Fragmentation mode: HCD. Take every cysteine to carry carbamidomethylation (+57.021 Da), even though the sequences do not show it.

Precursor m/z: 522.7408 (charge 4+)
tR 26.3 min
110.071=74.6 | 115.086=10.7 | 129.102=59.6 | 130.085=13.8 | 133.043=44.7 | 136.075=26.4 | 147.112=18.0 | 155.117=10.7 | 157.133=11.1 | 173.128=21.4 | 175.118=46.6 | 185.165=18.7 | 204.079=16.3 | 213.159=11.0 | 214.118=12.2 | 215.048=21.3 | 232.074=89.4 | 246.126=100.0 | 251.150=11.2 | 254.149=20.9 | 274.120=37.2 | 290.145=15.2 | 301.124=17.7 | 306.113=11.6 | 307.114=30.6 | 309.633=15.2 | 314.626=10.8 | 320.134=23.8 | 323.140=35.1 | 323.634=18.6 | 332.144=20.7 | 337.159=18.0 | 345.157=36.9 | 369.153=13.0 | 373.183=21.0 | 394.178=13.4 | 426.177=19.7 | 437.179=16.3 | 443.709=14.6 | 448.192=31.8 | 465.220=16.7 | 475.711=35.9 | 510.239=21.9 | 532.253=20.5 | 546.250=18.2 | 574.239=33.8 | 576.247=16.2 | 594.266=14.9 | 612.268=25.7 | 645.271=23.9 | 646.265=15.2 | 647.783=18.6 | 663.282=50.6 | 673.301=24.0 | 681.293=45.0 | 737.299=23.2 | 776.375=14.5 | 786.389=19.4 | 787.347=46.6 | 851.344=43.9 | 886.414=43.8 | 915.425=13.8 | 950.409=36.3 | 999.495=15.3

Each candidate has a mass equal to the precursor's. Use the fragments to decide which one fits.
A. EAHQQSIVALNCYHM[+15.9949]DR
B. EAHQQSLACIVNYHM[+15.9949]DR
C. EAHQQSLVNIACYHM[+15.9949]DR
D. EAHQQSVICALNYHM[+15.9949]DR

Final answer: B, EAHQQSLACIVNYHM[+15.9949]DR.

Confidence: very strong
Explained peaks:
| m/z | ion |
|---|---|
| 110.07 | immonium H |
| 663.28 | b6-H2O |
| 787.35 | y6-CH4SO |
| 175.12 | y1 |
| 681.29 | b6 |
| 133.04 | immonium C(cam) |
| 851.34 | y6 |
| 886.41 | y7-CH4SO |
| 345.16 | LAC internal |
| 950.41 | y7 |
| 475.71 | y7(2+) |
| 574.24 | y4 |
| 448.19 | b4-H2O |
| 136.08 | immonium Y |
| 612.27 | y9(2+) |
| 673.30 | y5-CH4SO |
| 320.13 | b3-H2O |
| 737.30 | y5 |
| 510.24 | y4-CH4SO |
| 373.18 | y3-CH4SO |
| 332.14 | b6-H2O(2+) |
| 532.25 | y8(2+) |
| 426.18 | y6(2+) |
| 647.78 | y10(2+) |
| 337.16 | AHQ internal |
| 465.22 | AHQQ internal |
| 437.18 | y3 |
| 576.25 | b5-H2O |
| 999.50 | y8-CH4SO |
| 290.15 | y2 |
| 594.27 | b5 |
| 443.71 | y7-CH4SO(2+) |
| 776.38 | b7-H2O |
| 394.18 | y6-CH4SO(2+) |
| 369.15 | y5(2+) |